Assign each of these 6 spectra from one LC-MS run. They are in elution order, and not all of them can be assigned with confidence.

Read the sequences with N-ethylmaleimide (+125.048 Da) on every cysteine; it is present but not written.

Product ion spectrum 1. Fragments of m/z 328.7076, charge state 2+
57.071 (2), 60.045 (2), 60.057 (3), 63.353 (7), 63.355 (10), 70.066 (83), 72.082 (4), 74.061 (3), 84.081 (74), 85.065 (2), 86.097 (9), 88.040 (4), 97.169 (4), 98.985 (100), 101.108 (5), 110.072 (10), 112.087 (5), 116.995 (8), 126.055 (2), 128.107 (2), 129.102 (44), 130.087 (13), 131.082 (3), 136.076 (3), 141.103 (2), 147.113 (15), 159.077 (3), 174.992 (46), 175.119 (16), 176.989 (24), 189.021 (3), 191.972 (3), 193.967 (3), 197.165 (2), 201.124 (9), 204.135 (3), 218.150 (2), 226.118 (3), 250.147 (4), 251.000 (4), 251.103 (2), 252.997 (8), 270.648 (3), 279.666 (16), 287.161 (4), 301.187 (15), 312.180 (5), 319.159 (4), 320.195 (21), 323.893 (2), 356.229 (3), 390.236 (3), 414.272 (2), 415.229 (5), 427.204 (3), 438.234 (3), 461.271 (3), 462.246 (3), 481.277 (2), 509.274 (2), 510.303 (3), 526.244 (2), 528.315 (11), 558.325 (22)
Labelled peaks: 70.066 imm(P), 84.081 imm(K-NH3), 86.097 imm(L/I), 101.108 a1, 129.102 y1-H2O, 130.087 y1-NH3, 147.113 y1, 204.135 y2, 301.187 y3, 320.195 precursor-NH3^2+, 356.229 b4, 415.229 y5, 510.303 b6, 528.315 y6
Best match: KLGGPGK, probability 75% or other, probability 25%
Measured neutral mass: 655.401 Da

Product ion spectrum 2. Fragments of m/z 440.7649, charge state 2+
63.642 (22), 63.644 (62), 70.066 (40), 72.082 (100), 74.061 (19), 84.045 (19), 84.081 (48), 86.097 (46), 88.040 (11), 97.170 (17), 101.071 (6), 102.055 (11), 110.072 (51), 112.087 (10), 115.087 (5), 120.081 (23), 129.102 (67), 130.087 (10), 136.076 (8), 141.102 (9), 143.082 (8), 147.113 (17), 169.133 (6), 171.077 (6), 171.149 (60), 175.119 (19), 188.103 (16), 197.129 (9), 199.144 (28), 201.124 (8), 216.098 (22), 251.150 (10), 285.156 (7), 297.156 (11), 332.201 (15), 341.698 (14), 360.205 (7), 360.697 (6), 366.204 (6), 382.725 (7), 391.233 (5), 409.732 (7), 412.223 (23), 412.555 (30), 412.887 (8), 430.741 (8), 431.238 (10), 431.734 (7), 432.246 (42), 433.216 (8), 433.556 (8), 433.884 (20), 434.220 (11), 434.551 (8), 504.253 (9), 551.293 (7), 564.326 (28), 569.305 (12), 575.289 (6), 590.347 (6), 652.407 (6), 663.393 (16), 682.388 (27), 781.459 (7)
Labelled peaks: 70.066 imm(P), 72.082 imm(V), 74.061 imm(T), 84.081 imm(K-NH3), 86.097 imm(L/I), 110.072 imm(H), 129.102 y1-H2O, 130.087 y1-NH3, 147.113 y1, 171.149 a2, 199.144 b2, 251.150 internal LH, 285.156 y5^2+, 341.698 y6^2+, 391.233 y7^2+, 432.246 y4, 551.293 y5-H2O, 569.305 y5, 682.388 y6, 781.459 y7
Best match: VVLHPSTK, probability 80% or other, probability 20%
Measured neutral mass: 879.515 Da

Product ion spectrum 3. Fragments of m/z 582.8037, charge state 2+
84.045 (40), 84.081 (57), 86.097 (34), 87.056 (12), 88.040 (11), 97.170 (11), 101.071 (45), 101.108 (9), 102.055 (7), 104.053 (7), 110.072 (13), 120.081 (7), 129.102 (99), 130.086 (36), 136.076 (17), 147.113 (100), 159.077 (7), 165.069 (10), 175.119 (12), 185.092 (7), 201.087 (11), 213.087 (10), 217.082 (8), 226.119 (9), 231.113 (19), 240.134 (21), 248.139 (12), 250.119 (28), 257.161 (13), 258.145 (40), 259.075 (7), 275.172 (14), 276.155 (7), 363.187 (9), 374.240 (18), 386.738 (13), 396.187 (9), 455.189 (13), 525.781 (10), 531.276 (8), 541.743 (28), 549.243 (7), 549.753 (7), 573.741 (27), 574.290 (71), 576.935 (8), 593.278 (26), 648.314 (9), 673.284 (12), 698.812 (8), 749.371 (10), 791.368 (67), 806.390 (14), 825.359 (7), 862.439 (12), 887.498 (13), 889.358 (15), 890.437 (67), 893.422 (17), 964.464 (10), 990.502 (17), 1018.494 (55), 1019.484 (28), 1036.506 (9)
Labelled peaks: 84.045 imm(E-H2O), 84.081 imm(K-NH3), 86.097 imm(L/I), 87.056 a1, 88.040 imm(D), 101.071 imm(Q), 101.108 imm(K), 102.055 imm(E), 129.102 y1-H2O, 130.086 y1-NH3, 136.076 imm(Y), 147.113 y1, 250.119 a2, 257.161 y2-H2O, 258.145 y2-NH3, 275.172 y2, 374.240 y3, 386.738 y6^2+, 396.187 b6^2+, 525.781 y8^2+, 549.243 b4, 574.290 precursor-NH3^2+, 791.368 b6, 862.439 a7, 887.498 y7, 890.437 b7, 990.502 a8, 1018.494 b8
Best match: NYDRIEVQK, probability 98%
PTMs: none; Bonds covered: 7 of 8; From protein: Protein encore (enc, Q8MSX1); Measured neutral mass: 1163.593 Da

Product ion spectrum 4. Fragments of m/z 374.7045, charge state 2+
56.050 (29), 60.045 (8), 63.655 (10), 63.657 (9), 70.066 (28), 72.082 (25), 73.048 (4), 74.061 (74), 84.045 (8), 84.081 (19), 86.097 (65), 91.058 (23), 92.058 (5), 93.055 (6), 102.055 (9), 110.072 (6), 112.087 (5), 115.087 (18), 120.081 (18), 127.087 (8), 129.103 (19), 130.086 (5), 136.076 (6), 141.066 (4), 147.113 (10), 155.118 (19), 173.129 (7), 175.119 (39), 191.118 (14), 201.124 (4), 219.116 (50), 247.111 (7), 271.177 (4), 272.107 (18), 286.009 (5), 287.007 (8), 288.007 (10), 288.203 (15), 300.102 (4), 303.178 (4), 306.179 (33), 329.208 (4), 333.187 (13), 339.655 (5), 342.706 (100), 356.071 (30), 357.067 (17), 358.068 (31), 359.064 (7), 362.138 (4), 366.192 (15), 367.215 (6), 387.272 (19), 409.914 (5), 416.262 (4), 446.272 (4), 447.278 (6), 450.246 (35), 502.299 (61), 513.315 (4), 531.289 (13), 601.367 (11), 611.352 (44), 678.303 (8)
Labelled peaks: 72.082 imm(V), 84.081 imm(K-NH3), 86.097 imm(L/I), 129.103 y1-H2O, 130.086 y1-NH3, 147.113 y1, 219.116 a2, 247.111 b2, 342.706 precursor-CH4SO^2+, 366.192 precursor-NH3^2+, 502.299 y5, 601.367 y6
Best match: M(+15.99)VAGLNK, probability 35% or other, probability 65%
Measured neutral mass: 747.394 Da

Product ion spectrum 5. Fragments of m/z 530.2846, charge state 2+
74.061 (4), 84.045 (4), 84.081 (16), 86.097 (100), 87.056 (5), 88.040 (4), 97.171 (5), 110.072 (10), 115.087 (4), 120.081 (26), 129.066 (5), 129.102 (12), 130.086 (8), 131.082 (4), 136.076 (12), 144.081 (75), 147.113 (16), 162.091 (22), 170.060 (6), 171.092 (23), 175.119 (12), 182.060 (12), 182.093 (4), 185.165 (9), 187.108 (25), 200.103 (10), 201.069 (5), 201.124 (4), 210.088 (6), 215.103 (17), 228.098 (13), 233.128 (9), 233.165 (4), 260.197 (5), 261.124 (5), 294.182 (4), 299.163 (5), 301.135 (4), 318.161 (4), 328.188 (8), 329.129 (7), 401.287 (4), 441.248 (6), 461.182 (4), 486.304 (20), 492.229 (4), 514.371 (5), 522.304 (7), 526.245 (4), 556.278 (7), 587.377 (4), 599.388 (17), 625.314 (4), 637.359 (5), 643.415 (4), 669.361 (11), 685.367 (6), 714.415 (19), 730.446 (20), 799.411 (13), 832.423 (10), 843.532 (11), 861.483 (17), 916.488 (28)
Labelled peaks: -
Best match: unassigned
Measured neutral mass: 1058.555 Da

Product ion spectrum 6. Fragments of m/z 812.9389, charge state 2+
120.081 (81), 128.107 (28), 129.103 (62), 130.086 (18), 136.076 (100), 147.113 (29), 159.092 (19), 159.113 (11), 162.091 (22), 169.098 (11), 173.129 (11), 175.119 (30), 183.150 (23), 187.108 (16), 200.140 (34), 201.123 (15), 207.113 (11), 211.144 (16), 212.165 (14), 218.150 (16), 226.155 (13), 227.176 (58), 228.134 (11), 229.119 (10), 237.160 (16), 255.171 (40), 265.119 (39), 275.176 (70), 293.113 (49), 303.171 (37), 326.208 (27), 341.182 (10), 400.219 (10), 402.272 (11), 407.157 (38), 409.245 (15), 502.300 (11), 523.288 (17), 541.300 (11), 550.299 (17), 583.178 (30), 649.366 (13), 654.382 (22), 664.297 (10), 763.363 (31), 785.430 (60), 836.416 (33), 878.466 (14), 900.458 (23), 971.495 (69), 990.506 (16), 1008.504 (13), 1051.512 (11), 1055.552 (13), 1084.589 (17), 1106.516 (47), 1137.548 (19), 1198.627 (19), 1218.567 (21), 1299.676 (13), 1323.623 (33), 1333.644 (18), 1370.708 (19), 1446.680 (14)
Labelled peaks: -
Best match: unidentified
Measured neutral mass: 1623.863 Da
Several fragments fit a peptide of similar m/z: YENICEEAFALAK (2+, m/z 813.38): 147.113 y1, 218.150 y2, 293.113 b2, 402.272 y4, 407.157 b3, 878.466 y8, 1106.516 y9, 1333.644 y11

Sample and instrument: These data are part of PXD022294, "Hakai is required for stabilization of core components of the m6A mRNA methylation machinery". Sampled organism(s): Drosophila melanogaster. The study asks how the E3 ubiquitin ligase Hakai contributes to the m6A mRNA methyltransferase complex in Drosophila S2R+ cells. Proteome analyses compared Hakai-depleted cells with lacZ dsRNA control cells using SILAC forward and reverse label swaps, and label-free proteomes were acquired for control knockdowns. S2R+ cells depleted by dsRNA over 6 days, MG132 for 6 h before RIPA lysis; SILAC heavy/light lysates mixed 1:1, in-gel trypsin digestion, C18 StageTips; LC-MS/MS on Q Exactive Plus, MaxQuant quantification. Sample details: strain: S2R+; material: cells; genotype: control knockdown (lacZ dsRNA). Proteolysis: trypsin. Acquired on Q Exactive Plus with HCD.